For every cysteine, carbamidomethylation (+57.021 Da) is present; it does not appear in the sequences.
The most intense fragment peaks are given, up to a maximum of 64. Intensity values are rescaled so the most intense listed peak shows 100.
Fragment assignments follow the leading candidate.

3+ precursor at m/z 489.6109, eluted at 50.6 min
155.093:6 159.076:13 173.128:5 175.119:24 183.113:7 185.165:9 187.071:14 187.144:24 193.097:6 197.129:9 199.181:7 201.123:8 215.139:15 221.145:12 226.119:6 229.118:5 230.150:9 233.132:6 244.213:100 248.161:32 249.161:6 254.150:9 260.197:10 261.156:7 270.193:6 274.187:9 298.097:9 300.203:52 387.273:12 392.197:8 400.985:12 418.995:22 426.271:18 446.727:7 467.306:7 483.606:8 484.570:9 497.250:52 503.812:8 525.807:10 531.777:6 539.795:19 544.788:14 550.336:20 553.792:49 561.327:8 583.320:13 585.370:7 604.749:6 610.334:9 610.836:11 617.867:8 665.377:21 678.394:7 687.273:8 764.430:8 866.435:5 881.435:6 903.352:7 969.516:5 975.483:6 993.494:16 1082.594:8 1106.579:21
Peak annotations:
248.161 → y2 +TK
585.370 → y10^2
665.377 → y11^2 +C
298.097 → b2 +HC
446.727 → b7^2
993.494 → b8 +T
497.250 → b8^2
1106.579 → b9 +L
553.792 → b9^2
610.334 → b10^2 +L
230.150 → y2-H2O
975.483 → b8-H2O
544.788 → b9-H2O^2
483.606 → prec-H2O^3
610.836 → b10^2 iso1
Suggested sequence: HCVRPLETLLTK - 99%
Theoretical neutral mass: 1465.8075 Da
Matched intensity: 31%
Backbone bonds with an ion: 6 of 11
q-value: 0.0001
From protein: Centromere/microtubule binding protein cbf5, putative (EHI_115300, C4M8E1)
Species: Entamoeba histolytica
Observed mass: 1465.811 Da

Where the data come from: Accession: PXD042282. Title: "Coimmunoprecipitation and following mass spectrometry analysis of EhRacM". Sample source (organism): Entamoeba histolytica HM-1:IMSS. Sample conditions: strain: HM-1:IMSS; material: trophozoites; genotype: empty vector (pEhEx-HA mock); treatment: DSP crosslinking; medium: BIS medium; extract: anti-HA co-immunoprecipitation eluate. Proteins were cut into peptides with trypsin. Spectra were acquired on Orbitrap Fusion Lumos.